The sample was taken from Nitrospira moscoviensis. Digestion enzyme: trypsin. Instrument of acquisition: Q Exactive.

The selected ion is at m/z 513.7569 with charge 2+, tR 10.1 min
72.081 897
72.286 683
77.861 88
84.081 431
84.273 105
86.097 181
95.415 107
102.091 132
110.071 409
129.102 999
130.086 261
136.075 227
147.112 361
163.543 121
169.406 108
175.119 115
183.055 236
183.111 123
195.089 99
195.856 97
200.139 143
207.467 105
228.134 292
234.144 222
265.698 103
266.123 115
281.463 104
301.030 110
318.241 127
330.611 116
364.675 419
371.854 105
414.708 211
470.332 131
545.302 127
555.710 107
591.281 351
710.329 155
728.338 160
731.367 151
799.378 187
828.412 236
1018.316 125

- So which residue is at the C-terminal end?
  K, lysine.

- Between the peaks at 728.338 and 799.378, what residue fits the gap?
  Observed difference: 71.040. Matching residue: alanine (A). Residue mass: 71.037.

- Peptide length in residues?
  Its length is 10 residues.

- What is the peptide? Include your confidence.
  AGVAHGWNSK (confident)

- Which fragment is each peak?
  imm V = 72.081; imm K-NH3 = 84.081; imm H = 110.071; y1-H2O = 129.102; y1-NH3 = 130.086; y1 = 147.112; a3 = 200.139; b3 = 228.134; y2 = 234.144; int. AHG = 266.123; y6++ = 364.675; y5 = 591.281; y6-H2O = 710.329; y6 = 728.338; y7 = 799.378

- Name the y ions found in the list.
  y1, y2, y5, y6 and y7.

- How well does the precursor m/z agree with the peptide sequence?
  Calc. m/z 513.7594, error -4.9 ppm.

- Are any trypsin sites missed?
  The peptide contains none.